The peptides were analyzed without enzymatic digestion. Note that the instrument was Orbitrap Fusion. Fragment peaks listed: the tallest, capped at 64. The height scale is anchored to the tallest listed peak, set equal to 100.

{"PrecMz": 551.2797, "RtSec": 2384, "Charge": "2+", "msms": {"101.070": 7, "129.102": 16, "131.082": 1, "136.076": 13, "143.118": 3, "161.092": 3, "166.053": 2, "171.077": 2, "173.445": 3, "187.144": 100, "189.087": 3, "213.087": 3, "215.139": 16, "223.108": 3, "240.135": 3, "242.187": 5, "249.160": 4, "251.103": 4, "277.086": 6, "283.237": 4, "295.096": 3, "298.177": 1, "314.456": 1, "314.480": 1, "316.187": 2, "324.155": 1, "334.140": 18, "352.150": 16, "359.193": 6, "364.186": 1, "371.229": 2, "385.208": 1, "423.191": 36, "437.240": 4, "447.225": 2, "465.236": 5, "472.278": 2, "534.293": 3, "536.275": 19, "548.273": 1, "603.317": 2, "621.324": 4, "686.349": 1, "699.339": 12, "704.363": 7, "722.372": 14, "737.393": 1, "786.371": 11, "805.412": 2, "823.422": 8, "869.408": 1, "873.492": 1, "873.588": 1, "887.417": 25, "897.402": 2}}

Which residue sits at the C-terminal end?
M, that is, methionine.

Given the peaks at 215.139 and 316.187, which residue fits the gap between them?
The gap equals 101.048 and corresponds to threonine (T), which has a residue mass of 101.048.

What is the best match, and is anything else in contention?
TITSYIKEM[Oxidation] [very strong]

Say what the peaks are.
187.144 = a2, 423.191 = y3, 887.417 = y7, 536.275 = y4, 334.140 = int(TSY-H2O), 215.139 = b2, 352.150 = int(TSY), 722.372 = y6-CH4SO, 136.076 = immonium Y, 699.339 = y5, 786.371 = y6, 823.422 = y7-CH4SO, 359.193 = y3-CH4SO, 277.086 = y2-H2O, 465.236 = int(ITSY), 242.187 = int(IK), 251.103 = int(SY), 295.096 = y2, 161.092 = int(TS-CO), 534.293 = int(YIKE), 189.087 = int(TS), 223.108 = int(SY-CO), 166.053 = y1, 472.278 = y4-CH4SO, 371.229 = int(IKE), 171.077 = int(TS-H2O), 316.187 = b3, 869.408 = y7-H2O, 298.177 = b3-H2O, 364.186 = int(SYI), 548.273 = b5-H2O, 385.208 = b4-H2O

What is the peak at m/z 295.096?
m/z 295.096 is identified as y2, representing the last 2 residues (EM), charge 1+.

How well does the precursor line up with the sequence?
Calc. m/z 551.2785, error +2.3 ppm.

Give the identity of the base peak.
The peak at m/z 187.144 comes from a2, that is, the first 2 residues (TI), charge 1+, minus CO.